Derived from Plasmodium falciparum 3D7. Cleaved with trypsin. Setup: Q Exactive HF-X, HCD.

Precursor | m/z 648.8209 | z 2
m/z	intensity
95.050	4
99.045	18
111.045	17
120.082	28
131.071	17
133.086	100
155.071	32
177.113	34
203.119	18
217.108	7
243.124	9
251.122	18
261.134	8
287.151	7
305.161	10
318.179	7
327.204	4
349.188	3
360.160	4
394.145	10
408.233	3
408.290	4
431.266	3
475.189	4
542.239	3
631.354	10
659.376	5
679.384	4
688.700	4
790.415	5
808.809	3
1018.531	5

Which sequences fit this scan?
FMDIMDIIGKN 0.99

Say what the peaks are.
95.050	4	n/a
99.045	18	n/a
111.045	17	n/a
120.082	28	imm(F)
131.071	17	n/a
133.086	100	n/a
155.071	32	n/a
177.113	34	n/a
203.119	18	n/a
217.108	7	n/a
243.124	9	n/a
251.122	18	a2
261.134	8	n/a
287.151	7	n/a
305.161	10	n/a
318.179	7	y3
327.204	4	n/a
349.188	3	n/a
360.160	4	n/a
394.145	10	b3
408.233	3	n/a
408.290	4	n/a
431.266	3	y4
475.189	4	n/a
542.239	3	n/a
631.354	10	n/a
659.376	5	y6
679.384	4	n/a
688.700	4	n/a
790.415	5	y7
808.809	3	n/a
1018.531	5	y9

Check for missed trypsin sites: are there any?
1 left uncut: after K10.

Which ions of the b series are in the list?
b3.

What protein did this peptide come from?
Uncharacterized protein (PF3D7_1006500, Q8IJX6), residues 310 to 320.